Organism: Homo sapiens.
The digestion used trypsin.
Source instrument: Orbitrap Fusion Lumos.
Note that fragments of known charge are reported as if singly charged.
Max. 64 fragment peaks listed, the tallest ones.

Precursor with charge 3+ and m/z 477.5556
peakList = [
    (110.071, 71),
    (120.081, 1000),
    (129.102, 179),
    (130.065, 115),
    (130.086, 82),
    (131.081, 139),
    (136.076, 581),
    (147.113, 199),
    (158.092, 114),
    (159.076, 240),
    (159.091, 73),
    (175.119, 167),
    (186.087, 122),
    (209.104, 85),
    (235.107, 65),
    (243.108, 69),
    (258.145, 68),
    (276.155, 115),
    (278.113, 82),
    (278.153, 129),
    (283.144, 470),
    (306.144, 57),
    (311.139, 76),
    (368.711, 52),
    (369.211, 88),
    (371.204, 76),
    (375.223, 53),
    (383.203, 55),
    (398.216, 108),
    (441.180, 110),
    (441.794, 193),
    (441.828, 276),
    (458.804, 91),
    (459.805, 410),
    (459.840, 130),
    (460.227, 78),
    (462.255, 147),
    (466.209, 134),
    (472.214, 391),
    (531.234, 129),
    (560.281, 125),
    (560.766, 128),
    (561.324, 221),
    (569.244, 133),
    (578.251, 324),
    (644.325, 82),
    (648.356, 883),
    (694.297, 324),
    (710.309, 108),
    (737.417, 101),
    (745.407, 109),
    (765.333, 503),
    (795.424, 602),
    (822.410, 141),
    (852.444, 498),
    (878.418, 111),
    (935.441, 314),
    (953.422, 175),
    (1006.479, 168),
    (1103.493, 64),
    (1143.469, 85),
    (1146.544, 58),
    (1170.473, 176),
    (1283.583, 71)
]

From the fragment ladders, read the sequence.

The precursor ion at m/z 477.5556 carries charge 3+, so its neutral mass is 1429.645 Da.

We read the y series from the C-terminus, starting from water plus a proton (19.018):
y1 147.113: +128.095 = K
y3 371.204: +224.091 = a gap (could be H + S, in either order)
y4 531.234: +160.030 = C(+57.02)
y5 694.297: +163.063 = Y
y6 765.333: +71.036 = A
y7 878.418: +113.085 = L/I
y8 935.441: +57.023 = G
y9 1006.479: +71.038 = A
y11 1283.583: +277.104 = a gap (could be N + Y, in either order)
Intact peptide (MH+) less the final y ion: 147.07 = F

Result: F{277.104}AGLAYC(cam){224.091}K, incomplete where a mass is shown. L stands for leucine or isoleucine, which have the same mass.

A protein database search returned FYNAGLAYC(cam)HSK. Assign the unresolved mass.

277.104 Da is YN, whose residues add up to 277.106.
224.091 Da is HS, whose residues add up to 224.091.
Calculated mass 1429.645 Da; observed 1429.645 Da.

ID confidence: confident
Peaks accounted for: 110.071 -> imm H, 120.081 -> imm F, 129.102 -> y1-H2O, 130.086 -> y1-NH3, 136.076 -> imm Y, 147.113 -> y1, 243.108 -> int(NAG), 283.144 -> a2, 311.139 -> b2, 371.204 -> y3, 531.234 -> y4, 560.766 -> y10(2+), 694.297 -> y5, 765.333 -> y6, 878.418 -> y7, 935.441 -> y8, 1006.479 -> y9, 1103.493 -> y10-NH3, 1283.583 -> y11